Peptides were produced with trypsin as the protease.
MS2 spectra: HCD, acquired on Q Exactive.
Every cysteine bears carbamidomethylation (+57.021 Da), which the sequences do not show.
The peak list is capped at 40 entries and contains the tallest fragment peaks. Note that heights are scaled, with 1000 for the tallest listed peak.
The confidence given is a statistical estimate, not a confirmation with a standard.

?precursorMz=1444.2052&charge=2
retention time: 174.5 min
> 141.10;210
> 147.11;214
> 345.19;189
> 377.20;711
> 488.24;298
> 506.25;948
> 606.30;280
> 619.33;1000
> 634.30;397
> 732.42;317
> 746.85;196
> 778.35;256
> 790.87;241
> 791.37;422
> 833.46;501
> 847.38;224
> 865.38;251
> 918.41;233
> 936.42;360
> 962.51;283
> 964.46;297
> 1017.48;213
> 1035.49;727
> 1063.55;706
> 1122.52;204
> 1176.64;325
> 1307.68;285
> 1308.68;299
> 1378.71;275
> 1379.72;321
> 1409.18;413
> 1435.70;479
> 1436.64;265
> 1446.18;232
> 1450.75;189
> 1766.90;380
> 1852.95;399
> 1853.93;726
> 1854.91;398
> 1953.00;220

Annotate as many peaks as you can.
141.10 -> a2 | 147.11 -> y1 | 377.20 -> y3 | 488.24 -> y4-H2O | 506.25 -> y4 | 606.30 -> a7 | 619.33 -> y5 | 634.30 -> b7 | 778.35 -> b9 | 833.46 -> y7 | 847.38 -> b10-H2O | 865.38 -> b10 | 918.41 -> b11-H2O | 936.42 -> b11 | 962.51 -> y8 | 1017.48 -> b12-H2O | 1035.49 -> b12 | 1063.55 -> y9 | 1122.52 -> b13 | 1176.64 -> y10 | 1307.68 -> y11 | 1308.68 -> y11 isotope | 1378.71 -> y12 | 1379.72 -> y12 isotope | 1435.70 -> precursor-NH3²⁺

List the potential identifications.
APGFGGFGSSAVSGGTTAAMITETIIETEK [0.99]

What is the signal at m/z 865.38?
For m/z 865.38, the assignment is b10: the first 10 residues (APGFGGFGSS), charge 1+.

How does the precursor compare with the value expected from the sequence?
Theoretical m/z 1444.2051; mass error 0.0 ppm.